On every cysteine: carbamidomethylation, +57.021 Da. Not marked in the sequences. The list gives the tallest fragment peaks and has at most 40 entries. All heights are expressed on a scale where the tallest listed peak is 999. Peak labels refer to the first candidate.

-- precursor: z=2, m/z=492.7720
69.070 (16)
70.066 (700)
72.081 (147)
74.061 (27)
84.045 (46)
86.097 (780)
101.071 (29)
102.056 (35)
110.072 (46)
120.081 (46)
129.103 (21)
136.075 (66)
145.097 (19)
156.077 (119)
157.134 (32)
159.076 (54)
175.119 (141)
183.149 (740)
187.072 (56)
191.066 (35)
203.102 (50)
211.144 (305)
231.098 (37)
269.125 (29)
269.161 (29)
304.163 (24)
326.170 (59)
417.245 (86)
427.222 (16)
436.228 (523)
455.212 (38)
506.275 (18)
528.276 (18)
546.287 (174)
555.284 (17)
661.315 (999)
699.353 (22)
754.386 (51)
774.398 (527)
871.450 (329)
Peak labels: imm. P (70.066); imm. E-H2O (84.045); imm. L/I (86.097); imm. E (102.056); y1 (175.119); a2 (183.149); b2 (211.144); y2 (304.163); int. PID (326.170); y3 (417.245); y7-H2O 2+ (427.222); y7 2+ (436.228); int. PIDE (455.212); y4-H2O (528.276); y4 (546.287); y5 (661.315); y6 (774.398); y7 (871.450)
Leading candidate: IPIDELER
Posterior probability: 0.99
Molecular formula: C43H73N11O15; Calculated mass: 983.5288 Da; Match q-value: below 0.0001; From protein: Uncharacterized protein (SMACR_08115, A0A8S8ZH25); Species: Sordaria macrospora; Observed mass: 983.529 Da

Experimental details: The sample analysed here came from Sordaria macrospora. Recorded for this sample: strain: R19027 (wild type); genotype: wild type; genome: PRJNA391581; material: mycelium; time: 7 days; medium: BMM liquid medium; method: trypsin digestion, pH 8. For digestion, trypsin was used.